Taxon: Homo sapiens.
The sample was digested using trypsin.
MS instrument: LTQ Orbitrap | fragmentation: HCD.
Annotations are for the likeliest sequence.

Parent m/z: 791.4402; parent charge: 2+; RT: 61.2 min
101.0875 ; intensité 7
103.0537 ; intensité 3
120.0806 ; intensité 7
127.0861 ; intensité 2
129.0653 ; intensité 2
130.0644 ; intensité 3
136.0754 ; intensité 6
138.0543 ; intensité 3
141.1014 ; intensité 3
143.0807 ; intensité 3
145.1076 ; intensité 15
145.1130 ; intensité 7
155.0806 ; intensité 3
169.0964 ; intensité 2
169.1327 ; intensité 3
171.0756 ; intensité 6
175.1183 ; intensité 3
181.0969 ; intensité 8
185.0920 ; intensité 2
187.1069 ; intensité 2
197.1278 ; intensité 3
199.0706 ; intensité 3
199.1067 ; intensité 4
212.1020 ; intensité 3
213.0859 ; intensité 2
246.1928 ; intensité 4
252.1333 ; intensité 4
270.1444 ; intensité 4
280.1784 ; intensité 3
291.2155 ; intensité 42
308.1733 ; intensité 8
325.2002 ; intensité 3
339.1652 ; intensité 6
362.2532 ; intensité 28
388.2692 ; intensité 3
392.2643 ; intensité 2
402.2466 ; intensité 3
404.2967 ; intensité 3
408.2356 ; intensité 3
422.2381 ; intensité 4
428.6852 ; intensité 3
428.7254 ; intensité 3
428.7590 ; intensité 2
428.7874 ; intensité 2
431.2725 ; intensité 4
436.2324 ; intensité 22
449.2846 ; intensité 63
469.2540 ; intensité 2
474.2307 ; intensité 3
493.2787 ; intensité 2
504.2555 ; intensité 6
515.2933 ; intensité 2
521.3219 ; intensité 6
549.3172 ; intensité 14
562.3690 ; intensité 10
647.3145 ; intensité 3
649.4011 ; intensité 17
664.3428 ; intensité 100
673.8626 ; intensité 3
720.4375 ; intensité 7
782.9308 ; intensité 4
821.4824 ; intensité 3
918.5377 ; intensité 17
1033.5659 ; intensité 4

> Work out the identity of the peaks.
y1 291.2155, y2 362.2532, y3 449.2846, y4 562.3690, y5 649.4011, y6 720.4375, y7 821.4824, y8 918.5377, y9 1033.5659, b1 308.1733, b2 436.2324, b3 549.3172, b4 664.3428, y3-H2O 431.2725, b4-NH3 647.3145, a1 280.1784, a2 408.2356, a3 521.3219, precursor-NH3++ 782.9308, internal PT-H2O 181.0969, internal DP-CO 185.0920, internal PT 199.1067, internal DP 213.0859, internal PTA-H2O 252.1333, internal PTA 270.1444, imm. Y 136.0754

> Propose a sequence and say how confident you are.
[iTRAQ4plex]-YQLDPTASISAK[iTRAQ4plex], probability 99%

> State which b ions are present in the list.
b1, b2, b3 and b4.

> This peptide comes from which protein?
Non-selective voltage-gated ion channel VDAC2 (VDAC2, P45880), residues 236 to 247.

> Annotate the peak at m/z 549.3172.
m/z 549.3172, ion b3, the first 3 residues (YQL), charge 1+.

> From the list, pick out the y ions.
y1, y2, y3, y4, y5, y6, y7, y8 and y9.